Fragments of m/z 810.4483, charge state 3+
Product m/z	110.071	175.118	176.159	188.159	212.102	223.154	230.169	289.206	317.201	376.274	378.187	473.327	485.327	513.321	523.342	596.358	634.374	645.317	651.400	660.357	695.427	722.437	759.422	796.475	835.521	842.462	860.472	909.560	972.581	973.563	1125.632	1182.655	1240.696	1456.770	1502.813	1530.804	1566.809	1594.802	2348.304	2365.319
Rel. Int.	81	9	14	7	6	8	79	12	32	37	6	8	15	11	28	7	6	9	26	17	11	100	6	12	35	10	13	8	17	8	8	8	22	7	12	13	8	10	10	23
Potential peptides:
#1 (+229.16)-SPVM(+15.99)VTLSEGPNHIAQFK(+229.16) (confident)
Formula: C103[13C]8H179N25[15N]2O31S; Calculated mass: 2428.3190 Da; Mass error: +1.7 ppm; Share of listed intensity explained: 86%; Backbone bonds with an ion: 13 of 17; From protein: Dynamin-like GTPase OPA1, mitochondrial (NEMVEDRAFT_v1g167327, A7S7A7); Taxon: Nematostella vectensis
Labelled peaks: imm(H) at 110.07, int. PN at 212.10, cleaved tag at 230.17, a1+ at 289.21, b1+ at 317.20, y1+ at 376.27, a3+ at 485.33, b3+ at 513.32, y2+ at 523.34, b4-CH4SO+ at 596.36, y3-NH3+ at 634.37, y3+ at 651.40, b4+ at 660.36, b5-CH4SO+ at 695.43, y4+ at 722.44, b5+ at 759.42, b6-CH4SO+ at 796.48, y5+ at 835.52, b6-H2O+ at 842.46, b6+ at 860.47, b7-CH4SO+ at 909.56, y6+ at 972.58, b7+ at 973.56, b9-CH4SO+ at 1125.63, b10-CH4SO+ at 1182.66, y9+ at 1240.70, y11+ at 1456.77, b13-CH4SO+ at 1530.80, a13+ at 1566.81, b13+ at 1594.80

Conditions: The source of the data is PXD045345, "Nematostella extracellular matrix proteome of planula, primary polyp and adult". Source organism: Nematostella vectensis. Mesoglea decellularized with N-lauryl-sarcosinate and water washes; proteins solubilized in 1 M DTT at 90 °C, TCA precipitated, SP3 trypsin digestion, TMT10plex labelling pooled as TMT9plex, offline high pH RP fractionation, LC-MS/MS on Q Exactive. Recorded for this sample: material: decellularized mesoglea (extracellular matrix). For digestion, trypsin was used. The mass spectrometer was Q Exactive.